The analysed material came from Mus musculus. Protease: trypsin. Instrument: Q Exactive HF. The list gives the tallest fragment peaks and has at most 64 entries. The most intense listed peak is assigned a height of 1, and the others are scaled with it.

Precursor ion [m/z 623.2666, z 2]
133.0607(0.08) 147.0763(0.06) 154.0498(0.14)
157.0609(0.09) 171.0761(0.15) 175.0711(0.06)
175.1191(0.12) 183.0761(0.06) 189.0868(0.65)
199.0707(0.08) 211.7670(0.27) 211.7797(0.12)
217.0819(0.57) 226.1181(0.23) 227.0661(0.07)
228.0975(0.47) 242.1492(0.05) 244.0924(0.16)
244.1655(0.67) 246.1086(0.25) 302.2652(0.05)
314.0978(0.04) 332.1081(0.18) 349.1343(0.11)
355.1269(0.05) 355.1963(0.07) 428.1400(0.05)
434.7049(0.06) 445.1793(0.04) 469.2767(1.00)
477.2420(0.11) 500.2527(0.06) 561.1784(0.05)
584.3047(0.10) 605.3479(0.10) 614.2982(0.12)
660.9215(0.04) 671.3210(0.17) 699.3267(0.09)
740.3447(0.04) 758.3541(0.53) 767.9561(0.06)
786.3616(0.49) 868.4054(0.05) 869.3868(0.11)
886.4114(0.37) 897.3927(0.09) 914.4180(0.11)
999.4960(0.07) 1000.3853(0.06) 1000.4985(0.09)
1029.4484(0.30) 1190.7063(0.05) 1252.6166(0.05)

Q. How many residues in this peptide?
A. Peptide length = 11 residues.

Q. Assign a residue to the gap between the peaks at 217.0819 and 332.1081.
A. The gap is 115.0262, which matches aspartate (D), residue mass 115.0269.

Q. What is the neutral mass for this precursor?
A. Neutral mass = 2 × (m/z − 1.00728) = 1244.519 Da.

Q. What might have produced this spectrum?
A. SEDQSDDPQPK
Certainty: 0.99
Also possible: none

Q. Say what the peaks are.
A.
- 469.28: y4
- 244.17: y2
- 189.09: a2
- 217.08: b2
- 786.36: y7
- 1029.45: y9
- 226.12: internal PQ
- 332.11: b3
- 244.09: internal DQ
- 914.42: y8
- 584.30: y5
- 897.39: y8-NH3
- 699.33: y6
- 199.07: b2-H2O
- 355.20: y3-NH3
- 314.10: b3-H2O
Likely interfering peptide: SSALQSGHSSQR, charge 2, m/z 622.80; its peaks: b2 175.07, y1 175.12, b3 246.11, y4 477.24, y5 614.30, y6 671.32, y7 758.35, y8 886.41, y9 999.50